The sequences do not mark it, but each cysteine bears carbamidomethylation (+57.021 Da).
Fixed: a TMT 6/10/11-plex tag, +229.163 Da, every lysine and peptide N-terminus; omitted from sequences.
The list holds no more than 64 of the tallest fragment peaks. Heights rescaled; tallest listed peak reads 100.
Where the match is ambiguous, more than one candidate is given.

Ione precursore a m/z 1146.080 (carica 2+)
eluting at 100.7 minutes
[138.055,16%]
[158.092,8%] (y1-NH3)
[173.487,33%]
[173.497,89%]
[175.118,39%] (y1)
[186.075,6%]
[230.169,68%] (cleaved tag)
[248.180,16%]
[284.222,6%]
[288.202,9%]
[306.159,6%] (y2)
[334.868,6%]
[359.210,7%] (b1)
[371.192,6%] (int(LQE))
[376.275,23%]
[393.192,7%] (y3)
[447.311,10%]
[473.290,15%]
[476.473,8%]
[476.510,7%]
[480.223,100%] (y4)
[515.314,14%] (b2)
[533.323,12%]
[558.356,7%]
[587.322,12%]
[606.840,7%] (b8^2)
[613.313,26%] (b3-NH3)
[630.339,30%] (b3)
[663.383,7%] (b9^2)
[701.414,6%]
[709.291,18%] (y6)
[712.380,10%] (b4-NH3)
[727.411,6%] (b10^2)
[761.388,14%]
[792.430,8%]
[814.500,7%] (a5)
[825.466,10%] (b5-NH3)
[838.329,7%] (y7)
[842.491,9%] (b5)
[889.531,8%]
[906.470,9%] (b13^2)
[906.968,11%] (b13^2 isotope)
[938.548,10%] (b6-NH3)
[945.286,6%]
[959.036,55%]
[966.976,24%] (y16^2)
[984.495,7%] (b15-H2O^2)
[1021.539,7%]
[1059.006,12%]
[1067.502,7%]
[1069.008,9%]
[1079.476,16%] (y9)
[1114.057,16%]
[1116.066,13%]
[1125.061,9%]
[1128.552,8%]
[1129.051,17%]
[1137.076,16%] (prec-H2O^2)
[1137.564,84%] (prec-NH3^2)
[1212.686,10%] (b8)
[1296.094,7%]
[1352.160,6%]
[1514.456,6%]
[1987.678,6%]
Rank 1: ERDVILQELQENDSSMR (confidence 99%)
Mods: only the fixed ones | Formula: C91[13C]4H160N27[15N]O35S | Theoretical neutral mass: 2290.1426 Da | Matched intensity: 54% | Backbone bonds with an ion: 12 of 16 | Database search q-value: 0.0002 | Source protein: Cytochrome b-c1 complex subunit 1, mitochondrial (UQCRC1, A0A4X1T0P2) | Position in protein: 172-188 | Organism: Sus scrofa | Order not shown by the fragments: V4-I5, L6-E8, N12-D13

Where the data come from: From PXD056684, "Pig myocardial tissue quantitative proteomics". Taxon: Sus scrofa domesticus. Sample conditions: strain: Large White; material: myocardial tissue. The digestion used trypsin. Instrument: Orbitrap Fusion (fragmentation by HCD).